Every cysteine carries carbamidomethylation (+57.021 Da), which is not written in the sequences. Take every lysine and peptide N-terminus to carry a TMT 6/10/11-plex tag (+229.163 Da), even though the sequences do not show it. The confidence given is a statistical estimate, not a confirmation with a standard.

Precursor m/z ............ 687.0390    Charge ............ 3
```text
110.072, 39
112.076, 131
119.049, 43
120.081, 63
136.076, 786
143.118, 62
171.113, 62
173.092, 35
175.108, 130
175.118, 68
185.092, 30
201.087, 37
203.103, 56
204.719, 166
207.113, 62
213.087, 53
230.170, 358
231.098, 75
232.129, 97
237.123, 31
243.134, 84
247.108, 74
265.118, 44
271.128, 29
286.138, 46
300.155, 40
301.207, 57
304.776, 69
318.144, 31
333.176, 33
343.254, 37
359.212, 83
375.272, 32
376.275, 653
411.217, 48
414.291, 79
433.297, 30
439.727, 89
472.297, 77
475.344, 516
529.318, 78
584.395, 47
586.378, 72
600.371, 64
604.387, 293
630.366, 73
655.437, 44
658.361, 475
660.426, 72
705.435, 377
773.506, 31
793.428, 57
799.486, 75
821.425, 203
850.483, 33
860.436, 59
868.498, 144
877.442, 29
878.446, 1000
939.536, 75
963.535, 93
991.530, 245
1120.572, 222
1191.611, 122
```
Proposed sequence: ELGEYGLEAYTEVK (confidence 0.99)
Modified residues: only the fixed ones; Chemical formula: C88[13C]8H149N17[15N]2O30; Theoretical neutral mass: 2058.0927 Da; Matched intensity: 79%; Cleavages seen: 13 of 13; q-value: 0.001; Order taken from the database: none
Assignments:
```text
110.072, 39 "unknown"
112.076, 131 "unknown"
119.049, 43 "unknown"
120.081, 63 "unknown"
136.076, 786 "immonium Y"
143.118, 62 "internal LG-CO"
171.113, 62 "internal LG"
173.092, 35 "internal EA-CO"
175.108, 130 "unknown"
175.118, 68 "unknown"
185.092, 30 "unknown"
201.087, 37 "internal EA"
203.103, 56 "internal TE-CO"
204.719, 166 "unknown"
207.113, 62 "unknown"
213.087, 53 "internal TE-H2O"
230.170, 358 "cleaved tag"
231.098, 75 "internal TE"
232.129, 97 "unknown"
237.123, 31 "internal YT-CO"
243.134, 84 "internal LE"
247.108, 74 "internal YT-H2O"
265.118, 44 "internal YT"
271.128, 29 "unknown"
286.138, 46 "unknown"
300.155, 40 "internal LGE"
301.207, 57 "unknown"
304.776, 69 "unknown"
318.144, 31 "unknown"
333.176, 33 "unknown"
343.254, 37 "unknown"
359.212, 83 "b1"
375.272, 32 "unknown"
376.275, 653 "y1"
411.217, 48 "unknown"
414.291, 79 "unknown"
433.297, 30 "unknown"
439.727, 89 "unknown"
472.297, 77 "b2"
475.344, 516 "y2"
529.318, 78 "b3"
584.395, 47 "unknown"
586.378, 72 "y3-H2O"
600.371, 64 "unknown"
604.387, 293 "y3"
630.366, 73 "a4"
655.437, 44 "unknown"
658.361, 475 "b4"
660.426, 72 "unknown"
705.435, 377 "y4"
773.506, 31 "unknown"
793.428, 57 "a5"
799.486, 75 "unknown"
821.425, 203 "b5"
850.483, 33 "y5-H2O"
860.436, 59 "b6-H2O"
868.498, 144 "y5"
877.442, 29 "unknown"
878.446, 1000 "b6"
939.536, 75 "y6"
963.535, 93 "a7"
991.530, 245 "b7"
1120.572, 222 "b8"
1191.611, 122 "b9"
```

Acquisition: The origin of the sample is Platynereis dumerilii. The sample: material: head; time: immature; mixed in run: new moon and free-running full moon, immature heads. Protease: trypsin. Peptides were fragmented with HCD and the spectra were recorded on Q Exactive.